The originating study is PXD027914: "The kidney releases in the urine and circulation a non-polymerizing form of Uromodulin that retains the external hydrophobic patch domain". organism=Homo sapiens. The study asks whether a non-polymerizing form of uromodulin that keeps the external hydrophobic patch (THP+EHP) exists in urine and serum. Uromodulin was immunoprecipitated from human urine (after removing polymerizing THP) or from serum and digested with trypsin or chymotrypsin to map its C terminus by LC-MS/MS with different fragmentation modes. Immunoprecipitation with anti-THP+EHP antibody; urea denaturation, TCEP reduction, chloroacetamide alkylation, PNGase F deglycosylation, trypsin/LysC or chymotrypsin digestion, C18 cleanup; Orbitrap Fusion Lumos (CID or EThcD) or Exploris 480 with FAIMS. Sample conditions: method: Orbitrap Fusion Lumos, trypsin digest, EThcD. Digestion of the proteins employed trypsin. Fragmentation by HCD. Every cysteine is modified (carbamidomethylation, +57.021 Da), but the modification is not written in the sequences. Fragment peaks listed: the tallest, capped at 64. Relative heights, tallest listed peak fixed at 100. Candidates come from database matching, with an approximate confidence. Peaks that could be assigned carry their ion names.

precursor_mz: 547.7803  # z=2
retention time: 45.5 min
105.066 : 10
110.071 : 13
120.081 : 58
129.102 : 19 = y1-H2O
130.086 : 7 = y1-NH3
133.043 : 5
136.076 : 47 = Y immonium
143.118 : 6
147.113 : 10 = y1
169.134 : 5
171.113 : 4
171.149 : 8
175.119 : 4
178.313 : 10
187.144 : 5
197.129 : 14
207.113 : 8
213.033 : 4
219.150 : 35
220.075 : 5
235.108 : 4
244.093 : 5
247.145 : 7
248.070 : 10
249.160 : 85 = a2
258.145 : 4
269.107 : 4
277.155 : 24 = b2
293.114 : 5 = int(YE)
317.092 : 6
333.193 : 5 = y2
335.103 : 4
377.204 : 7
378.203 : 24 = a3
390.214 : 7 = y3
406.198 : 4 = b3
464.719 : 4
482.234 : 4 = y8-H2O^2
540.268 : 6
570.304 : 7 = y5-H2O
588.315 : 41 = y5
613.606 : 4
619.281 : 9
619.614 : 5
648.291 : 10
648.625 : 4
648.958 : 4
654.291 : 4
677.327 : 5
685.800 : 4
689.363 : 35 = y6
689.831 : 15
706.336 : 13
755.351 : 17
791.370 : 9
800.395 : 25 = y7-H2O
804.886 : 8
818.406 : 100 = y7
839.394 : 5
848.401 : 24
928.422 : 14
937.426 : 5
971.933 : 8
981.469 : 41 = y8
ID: LYETPTGWK [0.99]
Elemental formula: C52H75N11O15
Calculated mass: 1093.5444 Da
Intensity explained: 54%
Cleavages seen: 7 of 8
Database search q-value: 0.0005
Taxon: Homo sapiens
Neutral mass: 1093.546 Da
Termini: one end was not made by the enzyme
Residues whose order the peaks leave open: P5-T6